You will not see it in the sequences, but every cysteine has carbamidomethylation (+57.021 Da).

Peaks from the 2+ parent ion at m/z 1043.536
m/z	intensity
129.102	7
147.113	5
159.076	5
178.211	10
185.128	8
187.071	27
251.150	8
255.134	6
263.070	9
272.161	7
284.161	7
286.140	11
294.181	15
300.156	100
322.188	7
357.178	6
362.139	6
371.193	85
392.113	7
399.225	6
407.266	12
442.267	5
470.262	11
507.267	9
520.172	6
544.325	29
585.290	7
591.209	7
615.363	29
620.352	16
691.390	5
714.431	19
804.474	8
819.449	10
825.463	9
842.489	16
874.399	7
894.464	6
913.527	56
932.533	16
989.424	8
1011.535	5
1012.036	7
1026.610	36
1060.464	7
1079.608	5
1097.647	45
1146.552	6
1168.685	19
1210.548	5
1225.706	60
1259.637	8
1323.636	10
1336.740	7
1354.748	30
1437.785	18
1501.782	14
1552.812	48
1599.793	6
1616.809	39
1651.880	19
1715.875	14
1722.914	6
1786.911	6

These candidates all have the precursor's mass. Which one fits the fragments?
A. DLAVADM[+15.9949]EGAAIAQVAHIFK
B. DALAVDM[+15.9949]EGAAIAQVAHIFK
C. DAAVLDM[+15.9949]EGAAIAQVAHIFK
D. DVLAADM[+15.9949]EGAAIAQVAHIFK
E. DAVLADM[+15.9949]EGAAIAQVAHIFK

It's B: DALAVDM[+15.9949]EGAAIAQVAHIFK. Count the b and y ions that match: 22 for A, 24 for B, 21 for C, 20 for D and 22 for E.

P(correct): 99%
Assignments: b3 at 300.156, b4 at 371.193, y12 at 1225.706, y8 at 913.527, y15-CH4SO at 1552.812, y10 at 1097.647, y15 at 1616.809, y9 at 1026.610, y13 at 1354.748, y5 at 615.363, y4 at 544.325, b2 at 187.071, y16-CH4SO at 1651.880, y11 at 1168.685, y6 at 714.431, y14-CH4SO at 1437.785, y7 at 842.489, y2 at 294.181, y16 at 1715.875, y14 at 1501.782, y3 at 407.266, b5 at 470.262, internal-AVD at 286.140, y7-NH3 at 825.463, internal-DM[+15.9949] at 263.070, internal-HI at 251.150, internal-AL at 185.128, b10 at 989.424, internal-DM[+15.9949]E at 392.113, a3 at 272.161, y1-H2O at 129.102, internal-AHI at 322.188, precursor-CH4SO^2 iso1 at 1012.036, b6 at 585.290, b11 at 1060.464, y13-H2O at 1336.740, internal-LAVD at 399.225, y17-CH4SO at 1722.914, y15-NH3 at 1599.793, y17 at 1786.911, internal-VDM[+15.9949] at 362.139, y1 at 147.113, precursor-CH4SO^2 at 1011.535, a2 at 159.076, a5 at 442.267